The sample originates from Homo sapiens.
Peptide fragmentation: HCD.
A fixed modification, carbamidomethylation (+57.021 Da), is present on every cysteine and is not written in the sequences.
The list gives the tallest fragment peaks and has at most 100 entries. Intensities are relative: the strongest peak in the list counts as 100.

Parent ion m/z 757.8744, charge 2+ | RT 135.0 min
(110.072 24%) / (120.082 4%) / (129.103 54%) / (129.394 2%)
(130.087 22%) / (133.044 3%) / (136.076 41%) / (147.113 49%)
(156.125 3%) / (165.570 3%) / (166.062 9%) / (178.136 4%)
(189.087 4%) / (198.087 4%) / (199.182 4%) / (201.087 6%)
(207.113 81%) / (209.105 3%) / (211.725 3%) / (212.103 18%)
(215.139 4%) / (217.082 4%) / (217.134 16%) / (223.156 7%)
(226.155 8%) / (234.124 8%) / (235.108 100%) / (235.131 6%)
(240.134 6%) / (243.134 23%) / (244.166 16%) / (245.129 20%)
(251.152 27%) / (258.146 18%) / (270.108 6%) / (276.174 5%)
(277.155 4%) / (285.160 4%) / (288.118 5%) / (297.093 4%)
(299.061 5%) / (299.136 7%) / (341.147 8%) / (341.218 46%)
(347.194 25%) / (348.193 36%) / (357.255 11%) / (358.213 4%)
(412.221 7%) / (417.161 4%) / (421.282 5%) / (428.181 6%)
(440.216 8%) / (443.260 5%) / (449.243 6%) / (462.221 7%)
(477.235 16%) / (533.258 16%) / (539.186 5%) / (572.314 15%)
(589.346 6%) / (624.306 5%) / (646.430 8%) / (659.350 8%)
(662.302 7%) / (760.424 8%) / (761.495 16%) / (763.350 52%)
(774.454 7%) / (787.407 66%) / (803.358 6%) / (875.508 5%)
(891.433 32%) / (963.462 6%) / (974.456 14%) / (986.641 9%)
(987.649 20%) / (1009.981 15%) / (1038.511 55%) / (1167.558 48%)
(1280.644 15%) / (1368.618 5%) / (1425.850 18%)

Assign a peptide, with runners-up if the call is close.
{"AYIEFKTEADAEK": "confident"}

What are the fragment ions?
- 147.113: y1
- 347.194: y3
- 462.221: y4
- 533.258: y5
- 662.302: y6
- 763.350: y7
- 1038.511: y9
- 1167.558: y10
- 1280.644: y11
- 235.108: b2
- 348.193: b3
- 477.235: b4
- 624.306: b5
- 129.103: y1-H2O
- 130.087: y1-NH3
- 258.146: y2-H2O
- 207.113: a2
- 449.243: a4
- 201.087: int. EA
- 215.139: int. IE-CO
- 243.134: int. IE
- 277.155: int. YI
- 417.161: int. TEAD
- 120.082: immonium F
- 136.076: immonium Y

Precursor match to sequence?
Calculation gives m/z 757.8723, hence an error of +2.8 ppm.